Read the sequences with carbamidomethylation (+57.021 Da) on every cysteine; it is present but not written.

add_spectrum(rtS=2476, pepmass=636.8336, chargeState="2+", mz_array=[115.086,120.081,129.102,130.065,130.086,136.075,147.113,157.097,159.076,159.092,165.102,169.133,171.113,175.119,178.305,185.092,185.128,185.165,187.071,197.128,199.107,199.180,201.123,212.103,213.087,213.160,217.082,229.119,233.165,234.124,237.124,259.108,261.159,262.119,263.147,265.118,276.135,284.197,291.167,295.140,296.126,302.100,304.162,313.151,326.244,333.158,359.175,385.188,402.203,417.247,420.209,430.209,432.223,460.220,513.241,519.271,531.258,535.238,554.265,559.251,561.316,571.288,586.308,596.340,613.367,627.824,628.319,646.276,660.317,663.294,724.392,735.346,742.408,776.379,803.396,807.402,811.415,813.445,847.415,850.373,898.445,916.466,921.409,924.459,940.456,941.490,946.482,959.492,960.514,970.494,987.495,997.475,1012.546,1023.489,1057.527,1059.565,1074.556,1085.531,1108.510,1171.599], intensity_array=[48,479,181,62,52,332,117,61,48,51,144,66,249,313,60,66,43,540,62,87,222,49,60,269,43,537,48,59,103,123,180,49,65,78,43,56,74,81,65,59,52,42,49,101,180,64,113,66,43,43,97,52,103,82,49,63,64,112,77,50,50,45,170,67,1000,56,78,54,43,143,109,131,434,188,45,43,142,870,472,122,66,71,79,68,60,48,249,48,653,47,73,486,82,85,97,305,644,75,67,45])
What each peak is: y1 175.119, y2 304.162, y3 417.247, y5 613.367, y6 742.408, y7 813.445, y8 960.514, y9 1074.556, y10 1171.599, y10++ 586.308, b2 199.107, b3 313.151, b4 460.220, b5 531.258, y5-NH3 596.340, y6-H2O 724.392, y9-NH3 1057.527, b3-H2O 295.140, b3-NH3 296.126, b5-H2O 513.241, a2 171.113, a4 432.223, p-H2O++ 627.824, p-NH3++ 628.319, PV-CO internal 169.133, VL-CO internal 185.165, PV internal 197.128, PN internal 212.103, VL internal 213.160, NF-CO internal 234.124, NF internal 262.119, NFA internal 333.158, PNFA internal 430.209, PNFAE internal 559.251, immonium F 120.081
Proposed peptide: TPNFAEPVLER (99%)
PTMs: none; Elemental formula: C57H89N15O18; Precursor mass error: +1.3 ppm; Matched intensity: 55%; Bond coverage: 9 of 10; Precursor neutral mass: 1271.653 Da; Order not shown by the fragments: P7-V8

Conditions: Conditions of this sample: organism: Dichocoenia stokesii; material: coral nubbin (tissue with skeleton). Proteolytic enzyme: trypsin. Run on Orbitrap Fusion Lumos.